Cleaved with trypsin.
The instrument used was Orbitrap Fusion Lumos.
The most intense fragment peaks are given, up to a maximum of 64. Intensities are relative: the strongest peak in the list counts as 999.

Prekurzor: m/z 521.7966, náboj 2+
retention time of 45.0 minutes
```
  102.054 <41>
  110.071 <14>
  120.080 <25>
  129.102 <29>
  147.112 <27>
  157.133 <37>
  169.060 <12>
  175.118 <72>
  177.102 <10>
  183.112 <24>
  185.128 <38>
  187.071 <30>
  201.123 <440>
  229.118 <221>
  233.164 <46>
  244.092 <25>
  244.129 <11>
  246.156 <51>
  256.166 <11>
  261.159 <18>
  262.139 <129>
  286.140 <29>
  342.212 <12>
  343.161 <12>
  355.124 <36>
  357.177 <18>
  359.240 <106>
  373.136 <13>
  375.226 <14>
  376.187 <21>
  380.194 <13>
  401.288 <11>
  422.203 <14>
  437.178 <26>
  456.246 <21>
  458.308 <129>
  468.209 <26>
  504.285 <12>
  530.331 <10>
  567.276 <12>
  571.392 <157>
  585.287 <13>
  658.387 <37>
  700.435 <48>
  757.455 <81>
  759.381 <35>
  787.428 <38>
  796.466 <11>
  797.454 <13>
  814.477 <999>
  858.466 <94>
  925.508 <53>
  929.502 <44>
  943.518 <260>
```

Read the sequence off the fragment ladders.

The uncharged mass of the precursor at m/z 521.7966 (2+) is 1041.579 Da.

The y ions, taken from the C-terminus, build up from water plus a proton (19.018):
y1 175.118: +156.100 = R
y2 246.156: +71.038 = A
y3 359.240: +113.084 = L/I
y4 458.308: +99.068 = V
y5 571.392: +113.084 = L/I
y6 700.435: +129.043 = E
y7 757.455: +57.020 = G
y8 814.477: +57.022 = G
y9 943.518: +129.041 = E
End of the y ladder to MH+: 99.07 = V

Reading from the N-terminal end, the b series starts at a proton (1.007):
b2 229.118: +228.111 = possibly D + L/I, or E + V, or M + P
b3 286.140: +57.022 = G
b4 343.161: +57.021 = G
b6 585.287: +242.126 = possibly E + L/I, or K + N

The peptide assignment is VEGGELVIAR, for which the calculated mass is 1041.582 Da. Telling L from I takes more than these masses.

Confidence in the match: 99%
Fragment matches: y1 (175.118) | y2 (246.156) | y3 (359.240) | y4 (458.308) | y5 (571.392) | y6 (700.435) | y7 (757.455) | y8 (814.477) | y9 (943.518) | b2 (229.118) | b3 (286.140) | b4 (343.161) | b6 (585.287) | y3-NH3 (342.212) | y8-H2O (796.466) | y9-H2O (925.508) | b6-H2O (567.276) | a2 (201.123) | int IA-CO (157.133) | int EG-H2O (169.060) | int IA (185.128) | int EG (187.071) | int EGG (244.092) | int GGEL (357.177) | int EGGE (373.136) | immonium E (102.054)